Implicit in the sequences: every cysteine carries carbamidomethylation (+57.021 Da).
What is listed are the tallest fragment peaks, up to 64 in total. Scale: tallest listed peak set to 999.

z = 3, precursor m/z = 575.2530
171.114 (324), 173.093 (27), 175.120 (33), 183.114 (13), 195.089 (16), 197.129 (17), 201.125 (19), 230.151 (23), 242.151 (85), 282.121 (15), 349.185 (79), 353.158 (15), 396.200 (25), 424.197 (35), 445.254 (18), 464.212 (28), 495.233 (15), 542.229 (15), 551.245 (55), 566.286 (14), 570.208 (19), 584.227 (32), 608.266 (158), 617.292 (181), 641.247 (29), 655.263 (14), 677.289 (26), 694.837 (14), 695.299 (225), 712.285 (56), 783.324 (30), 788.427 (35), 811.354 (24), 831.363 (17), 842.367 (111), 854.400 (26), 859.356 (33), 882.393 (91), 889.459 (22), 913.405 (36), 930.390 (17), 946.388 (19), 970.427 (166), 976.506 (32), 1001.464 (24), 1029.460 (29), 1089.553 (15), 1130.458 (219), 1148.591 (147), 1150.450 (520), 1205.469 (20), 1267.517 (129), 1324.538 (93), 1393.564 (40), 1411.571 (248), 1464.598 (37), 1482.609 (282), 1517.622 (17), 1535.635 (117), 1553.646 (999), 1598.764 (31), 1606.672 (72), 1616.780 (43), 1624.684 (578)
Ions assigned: b2 171.114, y1 175.120, int(GH) 195.089, b3 242.151, int(SGH) 282.121, y3 349.185, int(ASGH) 353.158, y4 464.212, y17^3+ 542.229, y5 551.245, y6 608.266, y7-H2O 677.289, y7 695.299, b9 811.354, y8 842.367, a10 854.400, b10 882.393, y9 913.405, y10 970.427, a11 1001.464, b11 1029.460, y11 1130.458, y12 1267.517, y13 1324.538, y14-H2O 1393.564, y14 1411.571, y15-H2O 1464.598, y15 1482.609, y16-H2O 1535.635, y16 1553.646, y17-H2O 1606.672, y17 1624.684
Peptide call: VAAASGHCGAFSGSDSSR
How sure: near certain
PTMs: only the fixed ones
Elemental formula: C68H106N24O27S
Explained intensity: 74%
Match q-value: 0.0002
Neutral mass: 1722.737 Da

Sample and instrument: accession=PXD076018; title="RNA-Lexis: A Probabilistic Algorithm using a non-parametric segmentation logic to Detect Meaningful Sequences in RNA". This one is from Homo sapiens. The sample was digested using trypsin. Spectra from Orbitrap Exploris 480. Fragment m/z values are singly charged equivalents where a charge could be assigned, and as recorded otherwise.